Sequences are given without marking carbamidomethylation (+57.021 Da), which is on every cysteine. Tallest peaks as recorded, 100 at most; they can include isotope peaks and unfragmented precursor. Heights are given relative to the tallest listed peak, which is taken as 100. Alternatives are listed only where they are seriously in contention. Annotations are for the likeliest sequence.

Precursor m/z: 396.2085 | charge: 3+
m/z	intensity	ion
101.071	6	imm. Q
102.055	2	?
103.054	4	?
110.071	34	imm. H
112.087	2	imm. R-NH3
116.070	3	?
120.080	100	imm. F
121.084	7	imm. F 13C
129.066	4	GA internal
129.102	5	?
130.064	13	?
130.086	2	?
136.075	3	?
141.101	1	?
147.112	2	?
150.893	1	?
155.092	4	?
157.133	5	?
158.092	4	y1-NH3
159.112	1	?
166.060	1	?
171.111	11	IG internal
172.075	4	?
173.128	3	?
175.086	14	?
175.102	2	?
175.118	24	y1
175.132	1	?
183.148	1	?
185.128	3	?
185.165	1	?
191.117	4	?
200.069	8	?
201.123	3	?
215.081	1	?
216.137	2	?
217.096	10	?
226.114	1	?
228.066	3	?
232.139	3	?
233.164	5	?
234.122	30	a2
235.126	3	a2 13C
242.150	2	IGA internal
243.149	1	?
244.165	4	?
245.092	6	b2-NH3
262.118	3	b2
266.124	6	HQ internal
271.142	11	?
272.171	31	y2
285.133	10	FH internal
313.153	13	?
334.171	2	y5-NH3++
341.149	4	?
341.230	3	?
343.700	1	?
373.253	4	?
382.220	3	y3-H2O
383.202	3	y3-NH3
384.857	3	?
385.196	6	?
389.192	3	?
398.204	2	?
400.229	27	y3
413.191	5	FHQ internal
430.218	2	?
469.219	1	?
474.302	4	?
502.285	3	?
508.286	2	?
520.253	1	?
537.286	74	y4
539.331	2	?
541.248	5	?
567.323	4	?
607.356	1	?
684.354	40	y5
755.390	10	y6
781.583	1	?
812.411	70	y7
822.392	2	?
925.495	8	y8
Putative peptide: NFIGAFHQPR
Match confidence: very strong
Could also be: none
Modifications: none | Molecular formula: C55H79N17O13 | Calculated monoisotopic mass: 1185.6043 Da | Backbone bonds with an ion: 8 of 9 | Neutral mass: 1185.604 Da | Order taken from the database: N1-F2

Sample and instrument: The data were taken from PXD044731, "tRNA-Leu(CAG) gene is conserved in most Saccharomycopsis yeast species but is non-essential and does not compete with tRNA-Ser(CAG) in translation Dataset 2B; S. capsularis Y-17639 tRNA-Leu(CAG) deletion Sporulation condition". Taxonomy: Saccharomycopsis capsularis. Experimental condition: strain: NRRL Y-17639; genotype: tRNA-Leu(CAG) deletion; material: cells; treatment: sporulation condition; medium: YM agar; time: 24 days at 25 °C. Protease: trypsin. Instrument: Q Exactive. Fragments with a clear isotope pattern were recalculated as singly charged ions.